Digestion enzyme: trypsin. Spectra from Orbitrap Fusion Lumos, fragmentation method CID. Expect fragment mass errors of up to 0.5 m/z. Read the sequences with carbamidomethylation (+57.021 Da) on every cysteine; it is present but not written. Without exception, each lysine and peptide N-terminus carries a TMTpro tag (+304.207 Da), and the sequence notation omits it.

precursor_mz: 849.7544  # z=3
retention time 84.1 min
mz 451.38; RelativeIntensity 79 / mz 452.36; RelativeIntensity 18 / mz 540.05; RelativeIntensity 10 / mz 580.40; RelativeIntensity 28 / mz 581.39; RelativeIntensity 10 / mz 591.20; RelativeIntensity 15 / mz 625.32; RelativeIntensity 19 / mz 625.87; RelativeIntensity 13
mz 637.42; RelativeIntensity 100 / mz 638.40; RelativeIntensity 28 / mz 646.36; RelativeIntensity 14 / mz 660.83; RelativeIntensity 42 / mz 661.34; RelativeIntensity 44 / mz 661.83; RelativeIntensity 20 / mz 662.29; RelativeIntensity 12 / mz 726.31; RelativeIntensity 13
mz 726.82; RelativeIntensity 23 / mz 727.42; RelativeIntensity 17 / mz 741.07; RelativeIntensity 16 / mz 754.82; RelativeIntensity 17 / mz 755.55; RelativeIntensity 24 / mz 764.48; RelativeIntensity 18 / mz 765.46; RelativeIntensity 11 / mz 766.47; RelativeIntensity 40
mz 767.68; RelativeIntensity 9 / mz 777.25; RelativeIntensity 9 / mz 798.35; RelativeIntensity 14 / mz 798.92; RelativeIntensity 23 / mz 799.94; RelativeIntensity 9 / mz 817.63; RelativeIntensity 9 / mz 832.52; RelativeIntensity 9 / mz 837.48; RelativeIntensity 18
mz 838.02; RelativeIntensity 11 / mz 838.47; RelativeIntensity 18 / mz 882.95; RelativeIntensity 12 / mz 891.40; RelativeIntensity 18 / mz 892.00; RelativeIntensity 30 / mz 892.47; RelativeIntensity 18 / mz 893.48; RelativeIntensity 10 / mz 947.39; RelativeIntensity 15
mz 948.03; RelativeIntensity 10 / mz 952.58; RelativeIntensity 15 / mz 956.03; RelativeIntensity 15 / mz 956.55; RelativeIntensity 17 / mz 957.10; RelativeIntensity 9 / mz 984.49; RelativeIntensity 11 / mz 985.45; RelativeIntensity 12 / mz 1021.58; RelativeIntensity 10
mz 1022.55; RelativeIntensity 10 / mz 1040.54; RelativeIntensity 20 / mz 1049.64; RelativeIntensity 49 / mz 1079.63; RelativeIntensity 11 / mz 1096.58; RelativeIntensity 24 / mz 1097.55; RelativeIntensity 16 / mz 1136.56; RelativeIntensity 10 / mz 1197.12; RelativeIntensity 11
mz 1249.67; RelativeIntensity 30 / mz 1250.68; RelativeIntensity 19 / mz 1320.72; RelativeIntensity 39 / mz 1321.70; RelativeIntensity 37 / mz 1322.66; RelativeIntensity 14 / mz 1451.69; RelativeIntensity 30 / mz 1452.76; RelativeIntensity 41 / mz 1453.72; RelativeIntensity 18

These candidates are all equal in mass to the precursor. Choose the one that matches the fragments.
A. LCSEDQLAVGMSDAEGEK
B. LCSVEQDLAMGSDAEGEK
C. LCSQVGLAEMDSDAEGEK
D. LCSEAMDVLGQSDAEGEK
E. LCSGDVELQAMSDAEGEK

Option: B; peptide: LCSVEQDLAMGSDAEGEK.

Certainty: 0.99
Matched peaks:
* 451.38 = y1
* 580.40 = y2
* 637.42 = y3
* 766.47 = y4
* 837.48 = y5
* 952.58 = y6
* 1096.58 = y8
* 892.47 = y14^2+
* 985.45 = y16^2+
* 764.48 = b4
* 1021.58 = b6
* 1136.56 = b7
* 1249.67 = b8
* 1320.72 = b9
* 661.34 = b9^2+
* 1451.69 = b10
* 726.31 = b10^2+
* 798.35 = b12^2+
* 891.40 = b14^2+
* 956.03 = b15^2+
* 984.49 = b16^2+
* 1022.55 = y7-NH3
* 754.82 = b11^2+ or y12-H2O^2+
* 452.36 = y1 13C
* 581.39 = y2 13C
* 638.40 = y3 13C
* 765.46 = b4 13C
* 1097.55 = y8 13C
* 1250.68 = b8 13C
* 1321.70 = b9 13C